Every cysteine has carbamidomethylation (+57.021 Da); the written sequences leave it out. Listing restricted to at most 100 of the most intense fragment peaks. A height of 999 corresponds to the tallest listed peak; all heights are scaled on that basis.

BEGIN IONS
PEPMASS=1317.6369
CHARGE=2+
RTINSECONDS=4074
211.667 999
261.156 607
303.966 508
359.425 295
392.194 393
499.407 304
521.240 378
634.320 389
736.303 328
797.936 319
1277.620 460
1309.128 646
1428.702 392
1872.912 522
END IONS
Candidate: ELEEISERLEEAGGATSAQIEMNK
Chance of being right: 0.90
Not ruled out: none
Elemental formula: C108H180N30O44S | Explained intensity: 58% | Bonds covered: 7 of 23 | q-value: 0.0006 | Measured neutral mass: 2633.259 Da | Order not shown by the fragments: E1-E11, G13-A18, N23-K24
Peak assignments: 261.156 -> y2, 392.194 -> y3, 521.240 -> y4, 634.320 -> y5, 1277.620 -> y13, 1309.128 -> precursor-NH3++, 1428.702 -> b12, 1872.912 -> b18

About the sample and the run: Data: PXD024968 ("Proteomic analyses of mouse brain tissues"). Species: Mus musculus. Digestion: trypsin. Mass spectrometer: Q Exactive HF. Fragmentation method: HCD.